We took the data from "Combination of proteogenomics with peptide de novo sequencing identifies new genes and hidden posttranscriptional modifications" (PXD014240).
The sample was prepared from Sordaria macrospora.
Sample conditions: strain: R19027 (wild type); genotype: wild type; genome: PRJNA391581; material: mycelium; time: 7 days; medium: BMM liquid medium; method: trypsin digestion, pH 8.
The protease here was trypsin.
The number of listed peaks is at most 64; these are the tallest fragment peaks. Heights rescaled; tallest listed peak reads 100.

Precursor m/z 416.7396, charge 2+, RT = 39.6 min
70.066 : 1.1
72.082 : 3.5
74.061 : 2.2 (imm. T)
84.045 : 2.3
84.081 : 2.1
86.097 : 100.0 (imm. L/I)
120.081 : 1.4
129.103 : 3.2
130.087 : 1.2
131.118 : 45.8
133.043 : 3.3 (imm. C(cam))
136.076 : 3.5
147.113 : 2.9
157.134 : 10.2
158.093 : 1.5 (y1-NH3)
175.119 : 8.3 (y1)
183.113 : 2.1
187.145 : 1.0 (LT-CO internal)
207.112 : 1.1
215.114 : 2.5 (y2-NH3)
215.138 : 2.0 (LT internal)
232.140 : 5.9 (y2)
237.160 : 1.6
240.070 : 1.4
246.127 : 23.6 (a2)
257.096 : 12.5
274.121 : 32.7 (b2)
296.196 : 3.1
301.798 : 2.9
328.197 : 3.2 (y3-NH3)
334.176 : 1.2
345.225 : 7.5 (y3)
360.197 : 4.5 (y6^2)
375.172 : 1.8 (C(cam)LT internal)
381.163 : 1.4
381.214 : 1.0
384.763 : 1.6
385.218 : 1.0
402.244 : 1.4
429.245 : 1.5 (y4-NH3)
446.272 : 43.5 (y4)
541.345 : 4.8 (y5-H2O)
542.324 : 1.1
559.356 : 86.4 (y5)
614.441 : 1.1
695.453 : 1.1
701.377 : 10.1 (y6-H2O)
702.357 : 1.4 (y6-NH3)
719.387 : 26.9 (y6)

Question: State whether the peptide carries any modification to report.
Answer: Yes, as follows: carbamidomethylation on C2.

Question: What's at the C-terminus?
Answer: Arginine, symbol R.

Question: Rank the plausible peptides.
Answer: LC(cam)LTLGR [near certain, 99%]

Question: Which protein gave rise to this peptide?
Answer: Mesaconyl-C4 CoA hydratase (SMACR_00285, A0A8S9A5T9), residues 89 to 95.

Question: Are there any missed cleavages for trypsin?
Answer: No site was missed.

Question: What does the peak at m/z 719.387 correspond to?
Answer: What appears at m/z 719.387 is y6, namely the last 6 residues (CLTLGR), charge 1+.